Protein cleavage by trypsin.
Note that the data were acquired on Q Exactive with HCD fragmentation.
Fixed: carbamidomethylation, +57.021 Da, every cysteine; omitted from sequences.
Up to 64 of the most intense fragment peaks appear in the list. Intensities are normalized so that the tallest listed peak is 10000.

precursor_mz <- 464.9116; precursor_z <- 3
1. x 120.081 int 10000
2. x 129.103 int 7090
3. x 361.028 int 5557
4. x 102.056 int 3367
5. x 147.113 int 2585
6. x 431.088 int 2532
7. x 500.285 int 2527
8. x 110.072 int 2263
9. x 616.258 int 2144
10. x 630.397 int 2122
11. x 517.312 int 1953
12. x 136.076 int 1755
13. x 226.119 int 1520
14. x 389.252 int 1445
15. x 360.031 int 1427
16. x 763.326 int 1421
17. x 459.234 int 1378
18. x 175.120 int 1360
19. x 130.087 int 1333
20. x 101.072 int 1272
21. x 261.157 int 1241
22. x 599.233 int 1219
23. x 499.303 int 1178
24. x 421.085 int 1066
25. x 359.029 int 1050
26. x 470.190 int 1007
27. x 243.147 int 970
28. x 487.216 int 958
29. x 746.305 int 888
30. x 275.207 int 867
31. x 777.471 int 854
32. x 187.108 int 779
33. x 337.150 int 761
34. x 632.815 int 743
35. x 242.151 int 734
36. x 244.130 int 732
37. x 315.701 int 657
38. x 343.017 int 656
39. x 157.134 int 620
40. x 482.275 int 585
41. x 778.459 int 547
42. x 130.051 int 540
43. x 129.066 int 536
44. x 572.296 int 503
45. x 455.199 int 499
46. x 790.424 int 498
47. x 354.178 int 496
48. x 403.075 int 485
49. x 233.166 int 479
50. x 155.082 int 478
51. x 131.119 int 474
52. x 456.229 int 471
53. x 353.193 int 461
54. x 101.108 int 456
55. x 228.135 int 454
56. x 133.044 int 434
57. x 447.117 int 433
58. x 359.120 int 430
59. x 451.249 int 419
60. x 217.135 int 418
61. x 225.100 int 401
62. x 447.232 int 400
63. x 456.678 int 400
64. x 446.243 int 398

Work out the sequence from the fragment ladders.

The 3+ precursor ion, m/z 464.9116, has neutral mass 1391.713 Da.

y series, C-terminal residue first, counted from water plus a proton (19.018):
y1 147.113: +128.095 = K
y2 275.207: +128.094 = K
y3 389.252: +114.045 = N
y4 517.312: +128.060 = Q
y5 630.397: +113.085 = L/I
y6 777.471: +147.074 = F
The gap from the last y ion to the whole peptide (MH+) is 615.25, which corresponds to an unassigned stretch

For the b series, read from the N-terminus and start from a proton (1.007):
b2 244.130: +243.123 = a gap consistent with D + K, or R + S
b4 487.216: +243.086 = a gap consistent with D + Q, or E + N, or G + W
b5 616.258: +129.042 = E
b6 763.326: +147.068 = F

What the steps support is [gap 243.123][gap 243.086]EFLQNKK; they leave the rest open. Mass does not tell L from I, so L stands for either.

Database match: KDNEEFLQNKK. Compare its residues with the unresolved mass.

KD weighs 243.122, for the gap of 243.123.
NE weighs 243.086, for the gap of 243.086.
Its calculated mass is 1391.704 Da, and the precursor gives 1391.713.

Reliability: good, 90%
Interpreted peaks: 120.081: immonium F; 129.103: y1-H2O; 102.056: immonium E; 147.113: y1; 500.285: y4-NH3; 616.258: b5; 630.397: y5; 517.312: y4; 226.119: b2-H2O; 389.252: y3; 763.326: b6; 459.234: precursor-NH3³⁺; 130.087: y1-NH3; 101.072: immonium Q; 599.233: b5-NH3; 499.303: y4-H2O; 470.190: b4-NH3; 243.147: int NK; 487.216: b4; 746.305: b6-NH3; 275.207: y2; 777.471: y6; 632.815: y10²⁺; 242.151: int LQ; 244.130: b2; 315.701: y5²⁺; 101.108: a1; 359.120: int DNE